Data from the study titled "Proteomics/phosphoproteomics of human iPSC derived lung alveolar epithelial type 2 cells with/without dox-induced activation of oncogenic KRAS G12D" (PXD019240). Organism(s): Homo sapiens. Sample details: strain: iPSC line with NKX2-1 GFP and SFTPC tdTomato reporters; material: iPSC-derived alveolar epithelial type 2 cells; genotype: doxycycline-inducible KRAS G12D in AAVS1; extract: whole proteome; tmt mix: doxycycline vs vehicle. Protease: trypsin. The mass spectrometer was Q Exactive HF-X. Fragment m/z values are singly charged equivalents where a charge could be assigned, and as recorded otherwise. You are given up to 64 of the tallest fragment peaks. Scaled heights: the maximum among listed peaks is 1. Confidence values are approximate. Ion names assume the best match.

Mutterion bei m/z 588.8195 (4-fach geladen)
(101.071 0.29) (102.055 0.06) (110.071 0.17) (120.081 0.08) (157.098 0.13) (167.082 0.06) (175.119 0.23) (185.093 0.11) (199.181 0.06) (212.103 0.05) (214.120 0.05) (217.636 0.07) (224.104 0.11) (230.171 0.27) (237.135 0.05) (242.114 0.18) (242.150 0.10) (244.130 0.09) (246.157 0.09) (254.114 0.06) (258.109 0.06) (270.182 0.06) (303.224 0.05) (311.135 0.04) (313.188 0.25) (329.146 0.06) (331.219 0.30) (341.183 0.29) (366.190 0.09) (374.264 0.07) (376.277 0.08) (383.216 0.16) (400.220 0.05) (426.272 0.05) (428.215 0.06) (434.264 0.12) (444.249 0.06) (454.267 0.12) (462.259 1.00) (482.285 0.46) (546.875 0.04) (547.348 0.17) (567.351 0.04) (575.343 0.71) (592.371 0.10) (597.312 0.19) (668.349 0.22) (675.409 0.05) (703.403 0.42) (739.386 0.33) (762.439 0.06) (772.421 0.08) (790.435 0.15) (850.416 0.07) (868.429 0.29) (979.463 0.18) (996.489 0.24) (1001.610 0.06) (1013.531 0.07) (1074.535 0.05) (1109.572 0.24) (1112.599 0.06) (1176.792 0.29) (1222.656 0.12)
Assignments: 175.119 = y_1 +R, 246.157 = y_2 +A, 383.216 = y_3 +H, 482.285 = y_4 +V, 597.312 = y_5 +D, 668.349 = y_6 +A, 739.386 = y_7 +A, 868.429 = y_8 +E, 996.489 = y_9 +Q, 1109.572 = y_10 +L, 1222.656 = y_11 +I, 331.219 = b_1 +[+229.1629]-T, 462.259 = b_2 +M, 575.343 = b_3 +I, 703.403 = b_4 +Q, 790.435 = b_5 +S, 366.190 = y_3-NH3, 850.416 = y_8-H2O, 979.463 = y_9-NH3, 444.249 = b_2-H2O, 772.421 = b_5-H2O, 1013.531 = b_8-H2O, 1112.599 = b_9-H2O, 303.224 = a_1, 434.264 = a_2, 547.348 = a_3, 675.409 = a_4, 762.439 = a_5, 157.098 = GV internal, 167.082 = SP-H2O internal, 185.093 = SP internal, 224.104 = PSG-H2O internal, 237.135 = VH internal, 242.114 = PSG internal, 242.150 = IQ internal, 244.130 = SGV internal, 258.109 = QE internal, 270.182 = GVI internal, 311.135 = QEA-H2O internal, 329.146 = QEA internal, 341.183 = PSGV internal, 454.267 = PSGVI internal, 567.351 = PSGVIL internal, 101.071 = imm(Q), 102.055 = imm(E), 110.071 = imm(H), 230.171 = intact tag
Candidate sequences:
#1 [+229.1629]-TMIQSPSGVILQEAADVHAR	99%
Protein's organism: Homo sapiens
Residues the ladder does not order: P6-V9